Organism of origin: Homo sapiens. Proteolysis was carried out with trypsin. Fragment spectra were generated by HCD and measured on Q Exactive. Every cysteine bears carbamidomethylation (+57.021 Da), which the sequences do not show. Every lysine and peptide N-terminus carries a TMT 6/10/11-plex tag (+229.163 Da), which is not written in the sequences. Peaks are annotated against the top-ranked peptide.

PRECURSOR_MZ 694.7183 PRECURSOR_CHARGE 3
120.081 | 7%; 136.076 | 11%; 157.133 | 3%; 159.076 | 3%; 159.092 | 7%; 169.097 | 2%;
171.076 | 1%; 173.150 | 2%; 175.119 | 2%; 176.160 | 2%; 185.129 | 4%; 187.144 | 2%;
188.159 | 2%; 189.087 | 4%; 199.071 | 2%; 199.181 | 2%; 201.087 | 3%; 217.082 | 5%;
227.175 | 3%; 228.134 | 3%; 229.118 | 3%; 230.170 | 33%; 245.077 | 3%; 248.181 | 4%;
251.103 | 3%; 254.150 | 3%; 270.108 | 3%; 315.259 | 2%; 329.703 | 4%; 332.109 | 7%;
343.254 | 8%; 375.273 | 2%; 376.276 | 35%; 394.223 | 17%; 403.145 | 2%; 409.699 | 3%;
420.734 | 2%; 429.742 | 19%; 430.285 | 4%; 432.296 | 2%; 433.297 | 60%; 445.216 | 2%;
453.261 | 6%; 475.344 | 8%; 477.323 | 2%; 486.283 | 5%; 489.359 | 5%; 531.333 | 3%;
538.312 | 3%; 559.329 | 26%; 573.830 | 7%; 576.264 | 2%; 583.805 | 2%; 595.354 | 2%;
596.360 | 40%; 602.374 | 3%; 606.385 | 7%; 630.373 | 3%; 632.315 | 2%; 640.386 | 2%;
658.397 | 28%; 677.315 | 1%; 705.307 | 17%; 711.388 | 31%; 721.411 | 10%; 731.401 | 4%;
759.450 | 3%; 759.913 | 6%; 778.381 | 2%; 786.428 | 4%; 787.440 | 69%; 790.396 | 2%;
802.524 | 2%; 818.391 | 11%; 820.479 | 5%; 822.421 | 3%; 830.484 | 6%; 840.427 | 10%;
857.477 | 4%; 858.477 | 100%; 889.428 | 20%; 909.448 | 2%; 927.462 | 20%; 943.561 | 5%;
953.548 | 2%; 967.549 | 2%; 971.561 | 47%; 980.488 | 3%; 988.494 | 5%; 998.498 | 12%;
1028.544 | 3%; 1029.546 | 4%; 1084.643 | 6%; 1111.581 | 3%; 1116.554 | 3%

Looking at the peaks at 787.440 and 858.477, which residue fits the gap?
The distance between the peaks is 71.037, which fits the residue mass of alanine (A), 71.037.

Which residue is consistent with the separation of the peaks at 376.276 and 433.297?
The difference is 57.021, which corresponds to glycine (G), residue mass 57.021.

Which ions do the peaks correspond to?
y1 = 376.276 | y2 = 433.297 | y3 = 596.360 | y4 = 711.388 | y5 = 840.427 | y6 = 927.462 | y7 = 998.498 | y8 = 1111.581 | b1 = 343.254 | b2 = 430.285 | b3 = 559.329 | b4 = 658.397 | b5 = 787.440 | b6 = 858.477 | b7 = 971.561 | b8 = 1084.643 | y5-H2O = 822.421 | y6-H2O = 909.448 | y7-H2O = 980.488 | b4-H2O = 640.386 | b7-H2O = 953.548 | a1 = 315.259 | a3 = 531.333 | a6 = 830.484 | a7 = 943.561 | int AL-CO = 157.133 | int AS = 159.076 | int AL = 185.129 | int SE-CO = 189.087 | int SE-H2O = 199.071 | int LL-CO = 199.181 | int EA = 201.087 | int SE = 217.082 | int LL = 227.175 | int EV = 229.118 | int ED = 245.077 | int SED = 332.109 | int ASED = 403.145 | imm Y = 136.076 | tag ion = 230.170

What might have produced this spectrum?
* LSEVEALLASEDYGK	99%